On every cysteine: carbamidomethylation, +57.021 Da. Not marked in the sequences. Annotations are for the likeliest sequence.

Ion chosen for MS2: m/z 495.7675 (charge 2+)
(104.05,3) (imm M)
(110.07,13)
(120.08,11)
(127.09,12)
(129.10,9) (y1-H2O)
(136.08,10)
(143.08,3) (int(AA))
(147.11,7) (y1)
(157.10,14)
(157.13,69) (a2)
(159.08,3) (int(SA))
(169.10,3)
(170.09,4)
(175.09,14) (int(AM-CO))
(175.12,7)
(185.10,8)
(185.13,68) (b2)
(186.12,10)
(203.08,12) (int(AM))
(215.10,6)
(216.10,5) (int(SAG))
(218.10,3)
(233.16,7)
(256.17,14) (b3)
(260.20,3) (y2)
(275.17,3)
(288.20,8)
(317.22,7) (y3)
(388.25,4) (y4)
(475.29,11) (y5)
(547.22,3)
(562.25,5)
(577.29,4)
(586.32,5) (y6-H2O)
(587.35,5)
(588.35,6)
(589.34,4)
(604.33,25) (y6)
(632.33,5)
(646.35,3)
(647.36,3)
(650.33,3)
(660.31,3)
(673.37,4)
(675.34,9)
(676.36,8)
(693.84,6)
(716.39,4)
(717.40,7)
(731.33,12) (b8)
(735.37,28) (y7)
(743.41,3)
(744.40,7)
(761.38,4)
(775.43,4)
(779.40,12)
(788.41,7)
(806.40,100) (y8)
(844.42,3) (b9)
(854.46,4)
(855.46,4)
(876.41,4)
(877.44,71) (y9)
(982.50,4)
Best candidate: IAAMESAGIK
Reliability: secure, 99%
Chemical formula: C42H75N11O14S
Share of listed intensity explained: 65%
Bond coverage: 9 of 9
Measured neutral mass: 989.520 Da

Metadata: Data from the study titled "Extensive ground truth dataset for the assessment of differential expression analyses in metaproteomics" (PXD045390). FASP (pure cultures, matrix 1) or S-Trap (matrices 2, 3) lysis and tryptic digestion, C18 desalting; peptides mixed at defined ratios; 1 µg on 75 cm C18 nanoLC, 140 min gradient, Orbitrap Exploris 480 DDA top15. The sample was digested using trypsin. MS instrument: Orbitrap Exploris 480 | fragmentation: HCD.